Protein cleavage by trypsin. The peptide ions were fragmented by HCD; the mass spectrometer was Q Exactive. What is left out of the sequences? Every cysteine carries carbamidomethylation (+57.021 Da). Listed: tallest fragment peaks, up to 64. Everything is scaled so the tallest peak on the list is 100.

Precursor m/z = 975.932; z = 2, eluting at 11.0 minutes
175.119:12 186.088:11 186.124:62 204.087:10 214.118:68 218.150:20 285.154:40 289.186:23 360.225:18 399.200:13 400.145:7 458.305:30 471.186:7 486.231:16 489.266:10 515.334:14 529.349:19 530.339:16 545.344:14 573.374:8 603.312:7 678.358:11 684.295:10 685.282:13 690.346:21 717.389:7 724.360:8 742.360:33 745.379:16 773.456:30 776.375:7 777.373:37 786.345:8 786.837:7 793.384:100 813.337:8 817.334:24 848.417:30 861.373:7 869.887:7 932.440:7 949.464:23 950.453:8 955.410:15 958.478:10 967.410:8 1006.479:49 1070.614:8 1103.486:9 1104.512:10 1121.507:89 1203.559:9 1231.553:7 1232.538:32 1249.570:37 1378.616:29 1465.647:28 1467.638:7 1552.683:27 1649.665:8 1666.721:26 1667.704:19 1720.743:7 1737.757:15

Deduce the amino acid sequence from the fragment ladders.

The precursor, m/z 975.932 with charge state 2+, has neutral mass 1949.849 Da.

With water plus a proton (19.018) as the starting point, the y ladder from the C-terminus reads:
y2 218.150: +199.132 = a gap that may be A + K (this step gives no order)
y3 289.186: +71.036 = A
y4 360.225: +71.039 = A
y5 489.266: +129.041 = E
y6 603.312: +114.046 = N
y7 690.346: +87.034 = S
y8 777.373: +87.027 = S
y9 848.417: +71.044 = A
y10 949.464: +101.047 = T
y11 1006.479: +57.015 = G
y12 1121.507: +115.028 = tentatively D
y13 1249.570: +128.063 = Q
y14 1378.616: +129.046 = E
y15 1465.647: +87.031 = S
y16 1552.683: +87.036 = S
y17 1666.721: +114.038 = N
y18 1737.757: +71.036 = A
From the last y ion up to MH+: 213.10 = a gap that may be N + V (this step gives no order)

b series read N-terminus first; origin at a proton (1.007):
b2 214.118: +213.111 = a gap that may be G + R, or N + V (this step gives no order)
b3 285.154: +71.036 = A
b4 399.200: +114.046 = N
b5 486.231: +87.031 = S

Putting the steps together: <gap 213.111>ANSSEQ<gap 115.028>GTASSNEAA<gap 199.132>. This is not a full sequence.

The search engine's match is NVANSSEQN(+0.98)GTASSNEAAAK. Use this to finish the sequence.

213.111 = NV (calculated 213.111)
115.028 = N(+0.98) (calculated 115.027)
199.132 = AK (calculated 199.132)
Total: 1949.856 Da calculated, 1949.849 Da from the precursor.

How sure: very high
Interpreted peaks: 218.150 = y2, 289.186 = y3, 360.225 = y4, 489.266 = y5, 603.312 = y6, 690.346 = y7, 777.373 = y8, 848.417 = y9, 949.464 = y10, 1006.479 = y11, 1121.507 = y12, 1249.570 = y13, 1378.616 = y14, 1465.647 = y15, 1552.683 = y16, 1666.721 = y17, 1737.757 = y18, 214.118 = b2, 285.154 = b3, 399.200 = b4, 486.231 = b5, 932.440 = y10-NH3, 1103.486 = y12-H2O, 1231.553 = y13-H2O, 1232.538 = y13-NH3, 1649.665 = y17-NH3, 1720.743 = y18-NH3, 684.295 = b7-H2O, 685.282 = b7-NH3, 813.337 = b8-NH3, 186.124 = a2, 967.410 = p-NH3(2+), 186.088 = internal AN